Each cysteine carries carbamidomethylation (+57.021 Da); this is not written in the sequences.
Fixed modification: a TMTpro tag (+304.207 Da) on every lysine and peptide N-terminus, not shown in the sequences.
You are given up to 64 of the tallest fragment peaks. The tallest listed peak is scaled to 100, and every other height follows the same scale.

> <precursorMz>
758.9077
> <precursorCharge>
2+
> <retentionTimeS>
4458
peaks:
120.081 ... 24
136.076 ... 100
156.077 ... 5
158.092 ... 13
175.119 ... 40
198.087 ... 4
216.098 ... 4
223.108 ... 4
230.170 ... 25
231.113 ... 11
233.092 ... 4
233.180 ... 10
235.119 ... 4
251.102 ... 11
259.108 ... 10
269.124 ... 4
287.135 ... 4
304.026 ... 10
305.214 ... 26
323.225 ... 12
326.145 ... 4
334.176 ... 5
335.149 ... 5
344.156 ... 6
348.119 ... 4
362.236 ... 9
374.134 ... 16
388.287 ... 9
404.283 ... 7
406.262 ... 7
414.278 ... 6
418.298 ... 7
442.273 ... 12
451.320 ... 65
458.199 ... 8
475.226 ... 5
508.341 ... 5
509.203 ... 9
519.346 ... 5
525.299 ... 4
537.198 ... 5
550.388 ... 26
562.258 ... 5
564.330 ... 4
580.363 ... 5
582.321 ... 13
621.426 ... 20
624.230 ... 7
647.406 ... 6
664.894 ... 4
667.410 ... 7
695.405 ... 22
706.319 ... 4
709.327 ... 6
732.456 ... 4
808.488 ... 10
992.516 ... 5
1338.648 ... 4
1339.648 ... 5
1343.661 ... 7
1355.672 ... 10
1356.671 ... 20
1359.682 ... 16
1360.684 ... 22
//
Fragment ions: imm F 120.081; imm Y 136.076; y1-NH3+ 158.092; y1+ 175.119; y2-NH3+ 287.135; whole tag 305.214; internal YGL 334.176; y3-NH3+ 344.156; b1+ 362.236; y4-NH3+ 458.199; y4+ 475.226; b2+ 525.299; y5+ 562.258; b3+ 582.321; a4+ 667.410; b4+ 695.405; y6+ 709.327; b5+ 808.488; y9+ 992.516
Leading candidate: GYGLIFSNGER
Probability: 0.99
Mods: only the fixed ones
Chemical formula: C62[13C]7H106N16[15N]2O20
Theoretical neutral mass: 1515.8006 Da
Precursor mass error: +0.1 ppm
Matched intensity: 41%
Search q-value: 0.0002
Neutral mass: 1515.801 Da
Order taken from the database: N8-E10

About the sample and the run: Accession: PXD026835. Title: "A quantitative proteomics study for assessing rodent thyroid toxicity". The sample under study is from Rattus norvegicus. Sample details: strain: Wistar (RjHan:WI), male; material: liver; fraction: 2. Proteins were digested with trypsin. Run on Q Exactive HF, fragmented with HCD.